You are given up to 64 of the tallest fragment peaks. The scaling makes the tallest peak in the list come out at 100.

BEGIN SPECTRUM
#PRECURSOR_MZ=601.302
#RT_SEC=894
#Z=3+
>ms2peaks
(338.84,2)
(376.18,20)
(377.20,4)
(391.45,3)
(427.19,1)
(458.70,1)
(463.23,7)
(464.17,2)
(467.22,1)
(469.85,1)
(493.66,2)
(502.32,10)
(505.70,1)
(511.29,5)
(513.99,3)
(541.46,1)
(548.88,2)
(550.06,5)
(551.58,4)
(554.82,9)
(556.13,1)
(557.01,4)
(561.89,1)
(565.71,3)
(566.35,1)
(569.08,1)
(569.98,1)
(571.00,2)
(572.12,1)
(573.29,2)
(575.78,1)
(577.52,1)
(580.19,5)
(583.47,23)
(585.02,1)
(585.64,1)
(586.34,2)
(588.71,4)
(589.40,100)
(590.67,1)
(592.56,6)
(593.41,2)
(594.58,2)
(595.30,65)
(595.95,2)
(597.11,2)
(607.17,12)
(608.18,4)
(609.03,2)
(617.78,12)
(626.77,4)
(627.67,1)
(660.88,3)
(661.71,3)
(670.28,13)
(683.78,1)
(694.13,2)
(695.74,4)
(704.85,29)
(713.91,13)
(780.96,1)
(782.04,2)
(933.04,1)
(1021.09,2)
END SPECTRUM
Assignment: [+229.1629]-NSGSNSSSASSGSSK[+229.1629] (confidence 0.99)
Mods: a TMT 6/10/11-plex tag on the N-terminus and a TMT 6/10/11-plex tag on K15; Chemical formula: C64[13C]8H122N20[15N]2O31; Calculated monoisotopic mass: 1800.8855 Da; Cleavages seen: 7 of 14; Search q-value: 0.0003; Source protein: E3 ubiquitin-protein ligase RNF10 (Rnf10, Q3UIW5); Protein positions: 18-32; Taxon: Mus musculus
Fragment annotation: 376.18 = y1; 377.20 = y1 M+1; 463.23 = y2; 464.17 = y2 M+1; 502.32 = b9-H2O++; 511.29 = b9++; 513.99 = y9++; 550.06 = y3; 554.82 = b10++; 589.40 = b11-H2O++; 595.30 = p-H2O+++; 607.17 = y4; 608.18 = y4 M+1; 617.78 = b12-H2O++; 626.77 = b12++; 670.28 = b13++; 694.13 = y5; 704.85 = b14-H2O++; 713.91 = b14++

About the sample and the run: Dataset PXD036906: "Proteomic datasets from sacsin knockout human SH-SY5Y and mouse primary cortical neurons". Sample origin: Mus musculus. Enzyme used for proteolysis: trypsin. Fragmentation method: CID. Fragment tolerance: 0.5 m/z.